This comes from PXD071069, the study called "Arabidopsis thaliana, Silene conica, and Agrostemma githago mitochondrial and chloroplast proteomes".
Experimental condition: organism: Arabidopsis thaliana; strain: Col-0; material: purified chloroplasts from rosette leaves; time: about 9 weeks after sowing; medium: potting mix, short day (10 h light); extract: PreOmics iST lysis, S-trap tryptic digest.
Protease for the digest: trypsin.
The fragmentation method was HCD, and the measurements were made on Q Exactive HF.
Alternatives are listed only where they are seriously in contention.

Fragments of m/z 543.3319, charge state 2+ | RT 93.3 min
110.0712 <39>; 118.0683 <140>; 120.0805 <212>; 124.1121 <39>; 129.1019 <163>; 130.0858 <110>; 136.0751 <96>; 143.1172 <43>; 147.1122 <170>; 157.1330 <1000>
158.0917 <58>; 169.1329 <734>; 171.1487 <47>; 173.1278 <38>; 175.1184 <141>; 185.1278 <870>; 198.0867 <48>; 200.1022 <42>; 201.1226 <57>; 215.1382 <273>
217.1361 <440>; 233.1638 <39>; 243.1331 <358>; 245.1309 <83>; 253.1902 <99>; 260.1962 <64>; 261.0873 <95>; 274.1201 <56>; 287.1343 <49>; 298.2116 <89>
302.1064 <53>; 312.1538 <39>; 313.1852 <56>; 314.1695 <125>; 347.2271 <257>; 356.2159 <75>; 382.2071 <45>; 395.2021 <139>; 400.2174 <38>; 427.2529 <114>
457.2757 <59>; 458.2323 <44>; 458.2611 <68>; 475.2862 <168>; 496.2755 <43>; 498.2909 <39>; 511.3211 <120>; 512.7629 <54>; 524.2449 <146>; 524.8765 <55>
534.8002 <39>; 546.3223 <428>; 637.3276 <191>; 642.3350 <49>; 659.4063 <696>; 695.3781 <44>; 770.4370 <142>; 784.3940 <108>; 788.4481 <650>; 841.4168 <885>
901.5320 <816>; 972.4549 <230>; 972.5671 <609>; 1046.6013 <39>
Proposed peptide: IALELAQSLK
Conf.: almost certain, 99%
Mods: none
Calculated monoisotopic mass: 1084.6492 Da
Matched intensity: 61%
Bonds covered: 9 of 9
Order not shown by the fragments: none
Annotated peaks: 129.1019 (y1-H2O) | 130.0858 (y1-NH3) | 147.1122 (y1) | 157.1330 (a2) | 173.1278 (SL-CO internal) | 185.1278 (b2) | 200.1022 (AQ internal) | 201.1226 (SL internal) | 215.1382 (LE-CO internal) | 243.1331 (LE internal) | 260.1962 (y2) | 287.1343 (AQS internal) | 298.2116 (b3) | 313.1852 (LAQ internal) | 314.1695 (ALE internal) | 347.2271 (y3) | 356.2159 (LEL internal) | 400.2174 (LAQS internal) | 427.2529 (b4) | 457.2757 (y4-H2O) | 458.2611 (y4-NH3) | 475.2862 (y4) | 546.3223 (y5) | 659.4063 (y6) | 770.4370 (y7-H2O) | 788.4481 (y7) | 901.5320 (y8) | 972.5671 (y9)